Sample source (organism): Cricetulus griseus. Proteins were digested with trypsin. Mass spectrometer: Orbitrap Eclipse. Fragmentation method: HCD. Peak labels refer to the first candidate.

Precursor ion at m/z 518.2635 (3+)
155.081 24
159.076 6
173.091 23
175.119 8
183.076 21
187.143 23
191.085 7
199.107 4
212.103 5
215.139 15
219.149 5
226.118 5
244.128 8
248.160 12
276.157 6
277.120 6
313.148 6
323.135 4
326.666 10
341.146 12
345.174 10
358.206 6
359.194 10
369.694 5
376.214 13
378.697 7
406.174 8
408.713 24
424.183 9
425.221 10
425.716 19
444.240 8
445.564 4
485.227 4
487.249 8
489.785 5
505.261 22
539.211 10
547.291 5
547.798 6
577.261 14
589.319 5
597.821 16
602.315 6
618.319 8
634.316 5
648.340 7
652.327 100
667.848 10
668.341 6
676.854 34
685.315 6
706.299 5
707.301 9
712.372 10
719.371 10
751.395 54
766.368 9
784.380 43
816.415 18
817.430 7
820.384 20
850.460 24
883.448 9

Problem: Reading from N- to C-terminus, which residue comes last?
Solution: Residue: lysine (K).

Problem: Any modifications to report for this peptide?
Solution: None to report.

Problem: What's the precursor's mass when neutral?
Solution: That works out to 1551.769 Da: (m/z − 1.00728) × 3.

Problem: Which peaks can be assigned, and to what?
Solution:
y2 248.160
y3 376.214
y4 505.261
y5 652.327
y5²⁺ 326.666
y6 751.395
y7 850.460
y8²⁺ 489.785
y9²⁺ 547.291
y10²⁺ 597.821
y11²⁺ 648.340
y12²⁺ 676.854
y13²⁺ 712.372
y3-H2O 358.206
y3-NH3 359.194
y4-H2O 487.249
y4-H2O²⁺ 244.128
y5-H2O 634.316
y12-H2O²⁺ 667.848
y12-NH3²⁺ 668.341
b2-H2O 183.076
b4-H2O 341.146
b7-H2O 685.315
b8-H2O 784.380
b9-H2O 883.448
a2 173.091
internal GT 159.076
internal FE 277.120
internal TDK 345.174
internal TDKV 444.240
y9²⁺+i 547.798

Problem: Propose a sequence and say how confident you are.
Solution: EAGTTDKVVFEQTK
Probability: 99%

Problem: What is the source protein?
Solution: Triosephosphate isomerase (A0A8C2N272), residues 173 to 186 (shared; other genes: 1).

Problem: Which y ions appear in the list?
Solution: y2, y3, y4, y5, y6, y7, y8, y9, y10, y11, y12 and y13.

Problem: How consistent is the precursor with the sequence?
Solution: Using the theoretical m/z of 518.2666, one obtains an error of -6.0 ppm.

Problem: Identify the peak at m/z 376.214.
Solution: The signal at m/z 376.214 is annotated y3: the last 3 residues (QTK), charge 1+.